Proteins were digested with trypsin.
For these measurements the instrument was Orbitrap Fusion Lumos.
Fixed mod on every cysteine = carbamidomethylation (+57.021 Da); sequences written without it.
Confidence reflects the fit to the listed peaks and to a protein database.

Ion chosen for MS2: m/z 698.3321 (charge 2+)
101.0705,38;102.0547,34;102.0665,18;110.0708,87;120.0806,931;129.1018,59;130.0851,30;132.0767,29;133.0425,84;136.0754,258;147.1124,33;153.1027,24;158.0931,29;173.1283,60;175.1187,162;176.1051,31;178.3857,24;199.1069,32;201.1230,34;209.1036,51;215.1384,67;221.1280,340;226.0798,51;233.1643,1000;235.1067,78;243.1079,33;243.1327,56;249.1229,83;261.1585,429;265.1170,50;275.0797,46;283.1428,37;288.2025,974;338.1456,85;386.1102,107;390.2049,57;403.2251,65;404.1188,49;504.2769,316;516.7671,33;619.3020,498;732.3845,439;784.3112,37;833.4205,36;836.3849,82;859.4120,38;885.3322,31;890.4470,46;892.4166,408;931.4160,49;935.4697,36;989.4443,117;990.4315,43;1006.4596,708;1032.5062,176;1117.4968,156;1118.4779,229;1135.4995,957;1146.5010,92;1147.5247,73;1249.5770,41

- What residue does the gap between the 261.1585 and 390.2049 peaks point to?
  Taking the difference yields 129.0464, in agreement with glutamate (E), residue mass 129.0426.

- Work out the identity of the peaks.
  imm. E: 102.05
imm. F: 120.08
imm. C(cam): 133.04
y_1-NH3: 158.09
y_1: 175.12
int LE-CO: 215.14
a_2: 233.16
int LE: 243.13
b_2: 261.16
int NC: 275.08
y_2: 288.20
int ENC-H2O: 386.11
b_3: 390.20
y_3: 403.23
int ENC: 404.12
y_4: 504.28
y_5: 619.30
y_6: 732.38
y_7: 892.42
y_8: 1006.46
y_9-H2O: 1117.50
y_9-NH3: 1118.48
y_9: 1135.50

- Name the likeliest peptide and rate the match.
  * FLENCLDTDLR, 99%

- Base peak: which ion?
  The ion a_2 accounts for m/z 233.1643: the first 2 residues (FL), charge 1+, minus CO.

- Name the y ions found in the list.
  y1, y2, y3, y4, y5, y6, y7, y8 and y9.

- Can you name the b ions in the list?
  b2 and b3.